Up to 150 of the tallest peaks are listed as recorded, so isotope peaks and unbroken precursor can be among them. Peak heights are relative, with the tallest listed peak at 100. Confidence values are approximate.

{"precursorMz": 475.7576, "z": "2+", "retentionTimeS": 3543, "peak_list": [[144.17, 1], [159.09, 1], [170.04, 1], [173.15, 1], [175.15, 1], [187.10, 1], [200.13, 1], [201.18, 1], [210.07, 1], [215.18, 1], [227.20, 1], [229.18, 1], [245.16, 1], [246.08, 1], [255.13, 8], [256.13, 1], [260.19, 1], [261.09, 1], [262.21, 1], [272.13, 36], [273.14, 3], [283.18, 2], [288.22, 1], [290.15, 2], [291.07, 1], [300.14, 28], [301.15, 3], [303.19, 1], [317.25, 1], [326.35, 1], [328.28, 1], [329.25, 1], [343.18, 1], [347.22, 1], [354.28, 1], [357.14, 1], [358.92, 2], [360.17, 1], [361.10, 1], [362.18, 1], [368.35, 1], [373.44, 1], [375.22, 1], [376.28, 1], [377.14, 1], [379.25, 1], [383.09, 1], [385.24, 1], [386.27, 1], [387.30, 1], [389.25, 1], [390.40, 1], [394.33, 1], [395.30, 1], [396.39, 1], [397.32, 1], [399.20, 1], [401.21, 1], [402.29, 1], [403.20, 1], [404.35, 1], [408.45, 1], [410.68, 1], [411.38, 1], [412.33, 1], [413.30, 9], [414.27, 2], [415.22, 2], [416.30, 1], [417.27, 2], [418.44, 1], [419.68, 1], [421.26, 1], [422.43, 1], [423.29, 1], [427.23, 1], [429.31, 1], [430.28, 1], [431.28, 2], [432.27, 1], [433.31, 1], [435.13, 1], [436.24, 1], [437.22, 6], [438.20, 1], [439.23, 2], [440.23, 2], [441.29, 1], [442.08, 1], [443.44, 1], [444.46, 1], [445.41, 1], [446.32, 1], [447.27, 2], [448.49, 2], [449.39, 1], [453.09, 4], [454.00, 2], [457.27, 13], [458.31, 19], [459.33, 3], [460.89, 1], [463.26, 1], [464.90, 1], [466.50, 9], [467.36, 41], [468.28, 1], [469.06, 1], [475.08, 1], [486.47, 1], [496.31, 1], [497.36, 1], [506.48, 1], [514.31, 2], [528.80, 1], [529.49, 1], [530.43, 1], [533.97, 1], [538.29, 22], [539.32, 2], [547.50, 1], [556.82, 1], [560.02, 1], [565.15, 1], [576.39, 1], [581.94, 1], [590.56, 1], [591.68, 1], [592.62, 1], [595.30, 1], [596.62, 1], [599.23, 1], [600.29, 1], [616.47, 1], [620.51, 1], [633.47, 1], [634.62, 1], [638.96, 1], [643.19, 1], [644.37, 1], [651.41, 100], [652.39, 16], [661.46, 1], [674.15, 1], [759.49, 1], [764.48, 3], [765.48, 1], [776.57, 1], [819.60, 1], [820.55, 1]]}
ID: WIITFDR
ID confidence: 99%
Calculated monoisotopic mass: 949.5022 Da
Precursor mass error: -1.6 ppm
Cleavages seen: 4 of 6
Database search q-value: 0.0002
Observed mass: 949.501 Da
Labelled peaks: 272.13 is a2, 283.18 is b2-NH3, 300.14 is b2, 413.30 is b3, 414.27 is b3 isotope, 437.22 is y3, 438.20 is y3 isotope, 466.50 is precursor-H2O++, 514.31 is b4, 538.29 is y4, 539.32 is y4 isotope, 651.41 is y5, 652.39 is y5 isotope, 764.48 is y6, 765.48 is y6 isotope

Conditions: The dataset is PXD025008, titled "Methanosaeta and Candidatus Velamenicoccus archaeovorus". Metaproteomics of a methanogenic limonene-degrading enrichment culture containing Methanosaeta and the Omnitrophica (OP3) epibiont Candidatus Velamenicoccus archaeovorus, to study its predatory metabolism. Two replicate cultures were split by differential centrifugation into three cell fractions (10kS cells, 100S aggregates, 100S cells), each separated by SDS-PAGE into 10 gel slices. Cleavage enzyme: trypsin. For these measurements the instrument was LTQ Orbitrap Velos and fragmentation was done by CID. Fragments were measured at unit resolution, so match them within 0.5 m/z.